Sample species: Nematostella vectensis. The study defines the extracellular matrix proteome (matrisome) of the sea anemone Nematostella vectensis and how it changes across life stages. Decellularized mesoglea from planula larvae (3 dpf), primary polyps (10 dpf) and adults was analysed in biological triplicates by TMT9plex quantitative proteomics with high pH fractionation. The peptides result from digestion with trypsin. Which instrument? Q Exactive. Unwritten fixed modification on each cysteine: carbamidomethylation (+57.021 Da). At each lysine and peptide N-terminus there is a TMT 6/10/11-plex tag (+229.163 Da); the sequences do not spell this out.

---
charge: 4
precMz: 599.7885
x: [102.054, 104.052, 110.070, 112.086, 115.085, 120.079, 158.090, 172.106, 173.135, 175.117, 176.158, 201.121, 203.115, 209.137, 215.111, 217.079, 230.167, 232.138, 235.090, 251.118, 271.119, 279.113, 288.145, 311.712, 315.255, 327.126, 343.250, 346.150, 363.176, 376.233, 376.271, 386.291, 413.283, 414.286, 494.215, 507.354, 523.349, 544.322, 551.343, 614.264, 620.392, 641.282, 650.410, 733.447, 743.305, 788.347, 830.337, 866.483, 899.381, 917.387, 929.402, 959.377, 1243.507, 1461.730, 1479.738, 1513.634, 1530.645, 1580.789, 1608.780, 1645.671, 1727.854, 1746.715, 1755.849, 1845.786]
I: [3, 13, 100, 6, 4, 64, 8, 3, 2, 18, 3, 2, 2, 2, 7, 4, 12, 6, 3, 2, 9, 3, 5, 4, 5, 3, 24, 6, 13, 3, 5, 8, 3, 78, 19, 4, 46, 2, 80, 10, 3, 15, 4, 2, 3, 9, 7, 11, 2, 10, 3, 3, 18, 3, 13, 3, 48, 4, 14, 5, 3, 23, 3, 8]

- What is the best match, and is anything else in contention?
  LAHVTDMRPNDEFFMMGR
P(correct): 99%

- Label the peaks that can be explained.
  imm(E) 102.054 | imm(M) 104.052 | imm(H) 110.070 | imm(R-NH3) 112.086 | imm(F) 120.079 | y1-NH3 158.090 | y1 175.117 | VT internal 201.121 | y2-NH3 215.111 | TD internal 217.079 | intact tag 230.167 | y2 232.138 | FM-CO internal 251.118 | FM internal 279.113 | MR internal 288.145 | a1 315.255 | PND internal 327.126 | b1 343.250 | y3-NH3 346.150 | y3 363.176 | b5++ 376.233 | a2 386.291 | b2 414.286 | y4 494.215 | a3 523.349 | b3 551.343 | y5 641.282 | b4 650.410 | b5-H2O 733.447 | y6 788.347 | b6 866.483 | y7-H2O 899.381 | y7 917.387 | y10 1243.507 | b11-H2O 1461.730 | b11 1479.738 | y12 1530.645 | a12 1580.789 | b12 1608.780 | y13 1645.671 | a13 1727.854 | y14 1746.715 | b13 1755.849 | y15 1845.786